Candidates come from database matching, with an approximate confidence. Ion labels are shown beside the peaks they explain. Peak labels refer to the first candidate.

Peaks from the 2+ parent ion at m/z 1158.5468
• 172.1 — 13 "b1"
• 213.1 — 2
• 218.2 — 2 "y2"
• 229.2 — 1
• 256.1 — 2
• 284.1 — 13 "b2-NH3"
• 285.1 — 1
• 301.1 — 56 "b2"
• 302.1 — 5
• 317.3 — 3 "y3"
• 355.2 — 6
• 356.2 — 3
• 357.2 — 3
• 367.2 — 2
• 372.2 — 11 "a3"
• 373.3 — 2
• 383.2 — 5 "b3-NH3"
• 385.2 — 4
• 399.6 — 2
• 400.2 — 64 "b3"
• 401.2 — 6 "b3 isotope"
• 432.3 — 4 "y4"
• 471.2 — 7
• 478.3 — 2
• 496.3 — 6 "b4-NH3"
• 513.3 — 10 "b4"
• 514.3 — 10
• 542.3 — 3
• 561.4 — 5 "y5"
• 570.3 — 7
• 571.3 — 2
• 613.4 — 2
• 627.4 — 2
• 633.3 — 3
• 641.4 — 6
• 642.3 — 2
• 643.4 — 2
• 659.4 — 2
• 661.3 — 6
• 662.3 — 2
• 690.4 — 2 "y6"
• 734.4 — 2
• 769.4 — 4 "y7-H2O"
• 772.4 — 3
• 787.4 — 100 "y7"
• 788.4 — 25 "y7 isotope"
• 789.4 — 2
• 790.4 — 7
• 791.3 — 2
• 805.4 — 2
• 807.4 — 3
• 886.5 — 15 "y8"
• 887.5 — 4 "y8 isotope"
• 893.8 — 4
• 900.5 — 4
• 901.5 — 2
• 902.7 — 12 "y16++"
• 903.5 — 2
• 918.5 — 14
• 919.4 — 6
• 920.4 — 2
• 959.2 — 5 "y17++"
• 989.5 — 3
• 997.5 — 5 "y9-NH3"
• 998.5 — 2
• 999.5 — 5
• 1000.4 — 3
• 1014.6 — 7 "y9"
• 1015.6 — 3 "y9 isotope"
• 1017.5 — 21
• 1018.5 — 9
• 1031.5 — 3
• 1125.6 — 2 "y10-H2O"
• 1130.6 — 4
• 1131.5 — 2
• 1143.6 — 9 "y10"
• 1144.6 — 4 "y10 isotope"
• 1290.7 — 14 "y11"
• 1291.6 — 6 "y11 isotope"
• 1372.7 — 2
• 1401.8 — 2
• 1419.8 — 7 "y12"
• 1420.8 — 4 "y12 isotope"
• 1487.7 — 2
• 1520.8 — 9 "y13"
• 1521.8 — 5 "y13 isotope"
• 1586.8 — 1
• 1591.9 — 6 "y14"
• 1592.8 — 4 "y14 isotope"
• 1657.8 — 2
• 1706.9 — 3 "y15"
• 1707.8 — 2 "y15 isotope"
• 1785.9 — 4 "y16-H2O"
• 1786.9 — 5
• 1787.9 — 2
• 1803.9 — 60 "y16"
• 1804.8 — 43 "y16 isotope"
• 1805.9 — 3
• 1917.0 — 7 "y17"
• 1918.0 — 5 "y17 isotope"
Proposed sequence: (carb)-QEVLPDATEFEQVPEEDVAK - 90%
Calculated mass: 2315.0805 Da; Error: -0.6 ppm; Intensity explained: 73%; Measured neutral mass: 2315.079 Da; Stretches of unproven order: A19-K20

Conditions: Pooled cell aggregates bead-beaten, 30 kDa filter washed, FASP with DTT/iodoacetamide and trypsin; nanoLC C18 30 min gradient, Orbitrap Fusion Lumos positive ESI data-dependent acquisition, label-free. Sample conditions: organism: enrichment culture (Acetobacterium wieringae and Comamonas sp.); material: cells; medium: H2/bicarbonate minimal medium; treatment: no isoprene; time: 10 days. Digested with trypsin. Setup: Orbitrap Fusion Lumos, HCD. Fragment tolerance: 0.5 m/z.